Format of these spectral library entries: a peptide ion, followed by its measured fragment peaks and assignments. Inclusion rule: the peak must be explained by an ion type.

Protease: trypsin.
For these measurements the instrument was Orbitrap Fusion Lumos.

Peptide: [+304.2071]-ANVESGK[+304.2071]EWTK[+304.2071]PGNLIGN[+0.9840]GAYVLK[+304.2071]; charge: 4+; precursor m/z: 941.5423
305.216, 21 <cleaved tag>
376.252, 17 <b1>
451.320, 77 <y1>
564.403, 90 <y2>
647.884, 22 <b7(2+)>
663.472, 53 <y3>
712.405, 17 <b8(2+)>
715.083, 47 <b11(3+)>
718.406, 19 <b4>
804.455, 55 <b14(3+)>
805.441, 31 <b5>
826.536, 31 <y4>
842.147, 82 <b15(3+)>
879.842, 59 <b16(3+)>
937.188, 65 <b18(3+)>
954.592, 100 <y6>
979.879, 28 <b20(3+)>
1034.232, 20 <b21(3+)>
1069.623, 23 <y7>
1072.114, 37 <b11(2+)>
1126.640, 72 <y8>
1319.255, 17 <b16(2+)>
1620.939, 23 <y13>
Confidence in the match: 99%